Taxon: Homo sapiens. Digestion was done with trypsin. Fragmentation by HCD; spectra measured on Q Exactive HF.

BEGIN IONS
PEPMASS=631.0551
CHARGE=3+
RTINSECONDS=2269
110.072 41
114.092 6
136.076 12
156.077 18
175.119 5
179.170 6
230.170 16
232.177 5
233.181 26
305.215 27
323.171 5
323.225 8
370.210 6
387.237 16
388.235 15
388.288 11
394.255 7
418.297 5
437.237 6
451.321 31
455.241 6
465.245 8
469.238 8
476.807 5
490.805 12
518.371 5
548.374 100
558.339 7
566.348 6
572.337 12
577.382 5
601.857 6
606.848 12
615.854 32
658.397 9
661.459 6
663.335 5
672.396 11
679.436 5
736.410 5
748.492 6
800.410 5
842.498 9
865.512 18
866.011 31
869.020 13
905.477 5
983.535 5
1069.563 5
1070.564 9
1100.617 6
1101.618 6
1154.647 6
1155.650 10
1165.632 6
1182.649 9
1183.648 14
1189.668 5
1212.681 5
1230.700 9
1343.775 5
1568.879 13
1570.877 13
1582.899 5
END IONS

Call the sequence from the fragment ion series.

The precursor sits at m/z 631.0551 with charge 3+, so the neutral mass is 1890.143 Da.

y ions: C-terminus first, starting mass water plus a proton (19.018):
y1 451.321: +432.303 = K(+304.21)
y2 548.374: +97.053 = P
y3 661.459: +113.085 = L/I
y4 748.492: +87.033 = S
y? 1154.647: +406.155 = a stretch that the mass alone does not identify
Taking the last y ion from MH+ leaves 736.50 = K(+304.21) with the terminal +304.21

b-ion series, N-terminus onward, starting at 1.007 (a proton):
b? 1230.700: +1229.693 = a stretch that the mass alone does not identify
b? 1343.775: +113.075 = L/I
MH+ minus water minus the last b ion: 529.37 = possibly K(+304.21) + P

Partial sequence: [TMTpro]-K[TMTpro]{406.155}SLPK[TMTpro]. L is written for L/I.

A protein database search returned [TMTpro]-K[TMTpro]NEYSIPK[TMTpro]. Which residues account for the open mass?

406.155 Da is NEY, whose residues add up to 406.149.
Its calculated mass is 1890.140 Da, and the precursor gives 1890.143.

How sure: 99%
Peak identities:
| m/z | ion |
|---|---|
| 136.076 | imm. Y |
| 305.215 | cleaved tag |
| 451.321 | y1 |
| 490.805 | b3^2+ |
| 548.374 | y2 |
| 572.337 | b4^2+ |
| 606.848 | b5-H2O^2+ |
| 615.854 | b5^2+ |
| 661.459 | y3 |
| 672.396 | b6^2+ |
| 748.492 | y4 |
| 1154.647 | y7 |
| 1212.681 | b5-H2O |
| 1230.700 | b5 |
| 1343.775 | b6 |